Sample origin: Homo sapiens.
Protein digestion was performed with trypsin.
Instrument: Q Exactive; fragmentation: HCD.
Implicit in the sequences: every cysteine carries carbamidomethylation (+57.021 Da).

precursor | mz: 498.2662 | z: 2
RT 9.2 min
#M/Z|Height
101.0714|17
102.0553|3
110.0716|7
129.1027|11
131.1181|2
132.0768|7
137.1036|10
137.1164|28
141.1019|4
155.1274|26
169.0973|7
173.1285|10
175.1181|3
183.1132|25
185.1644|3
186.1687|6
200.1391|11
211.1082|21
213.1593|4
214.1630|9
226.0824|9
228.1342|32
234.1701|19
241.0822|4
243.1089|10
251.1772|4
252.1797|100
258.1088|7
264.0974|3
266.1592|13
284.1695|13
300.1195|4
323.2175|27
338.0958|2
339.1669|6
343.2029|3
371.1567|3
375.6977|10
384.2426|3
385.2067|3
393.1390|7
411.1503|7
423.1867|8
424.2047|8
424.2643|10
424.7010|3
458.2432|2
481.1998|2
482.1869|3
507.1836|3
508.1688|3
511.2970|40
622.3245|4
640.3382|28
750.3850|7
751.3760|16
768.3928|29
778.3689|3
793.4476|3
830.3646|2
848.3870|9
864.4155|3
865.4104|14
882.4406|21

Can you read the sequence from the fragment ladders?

The precursor's neutral mass is 994.518 Da, given m/z 498.2662 and charge 2+.

y ladder, read from the C-terminal end, beginning with water plus a proton (19.018):
y1 155.1274: +136.1096 = K(+8.01)
y2 252.1797: +97.0523 = P
y3 323.2175: +71.0378 = A
y4 424.2643: +101.0468 = T
y5 511.2970: +87.0327 = S
y6 640.3382: +129.0412 = E
y7 768.3928: +128.0546 = Q
y8 882.4406: +114.0478 = N
From the last y ion to the whole peptide (MH+): 113.08 = L/I

Answer: the peptide is LNQESTAPK[+8.0142], with calculated mass 994.517 Da. Caveat: nothing in these steps tells L from I.

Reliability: 0.99
Peak labels: imm(Q) = 101.0714 | imm(E) = 102.0553 | y1-H2O = 137.1164 | int AP-CO = 141.1019 | y1 = 155.1274 | int AP = 169.0973 | a2 = 200.1391 | b2-NH3 = 211.1082 | b2 = 228.1342 | y2-H2O = 234.1701 | int NQ = 243.1089 | y2 = 252.1797 | int QE = 258.1088 | y3 = 323.2175 | b3-NH3 = 339.1669 | y7-H2O 2+ = 375.6977 | y4 = 424.2643 | y5 = 511.2970 | y6-H2O = 622.3245 | y6 = 640.3382 | y7-H2O = 750.3850 | y7-NH3 = 751.3760 | y7 = 768.3928 | y8-NH3 = 865.4104 | y8 = 882.4406